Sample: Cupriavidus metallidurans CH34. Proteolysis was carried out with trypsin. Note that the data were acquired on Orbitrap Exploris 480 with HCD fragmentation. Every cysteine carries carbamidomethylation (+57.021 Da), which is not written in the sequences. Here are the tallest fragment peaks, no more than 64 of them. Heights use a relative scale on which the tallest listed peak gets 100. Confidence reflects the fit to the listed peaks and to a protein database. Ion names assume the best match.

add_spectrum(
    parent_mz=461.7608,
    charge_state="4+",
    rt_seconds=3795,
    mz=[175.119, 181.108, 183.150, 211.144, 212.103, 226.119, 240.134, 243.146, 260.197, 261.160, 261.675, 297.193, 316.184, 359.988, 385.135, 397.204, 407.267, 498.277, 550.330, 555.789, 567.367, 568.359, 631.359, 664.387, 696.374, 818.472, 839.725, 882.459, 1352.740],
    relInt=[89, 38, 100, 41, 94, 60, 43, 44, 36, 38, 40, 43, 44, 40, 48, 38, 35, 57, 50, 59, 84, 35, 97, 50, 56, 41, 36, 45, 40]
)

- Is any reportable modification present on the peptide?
  Yes. Modification(s): oxidation on M14.

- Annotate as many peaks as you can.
  y1 175.119 | y5 631.359 | y5^2 316.184 | y8 882.459 | y9^2 498.277 | y10^2 555.789 | y13^2 696.374 | b2 211.144 | b5 550.330 | a2 183.150 | a3 297.193 | int(PN) 212.103 | int(NK) 243.146

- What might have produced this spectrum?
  {"LPNKPLADIGGHPM(+15.99)IVR": "99%"}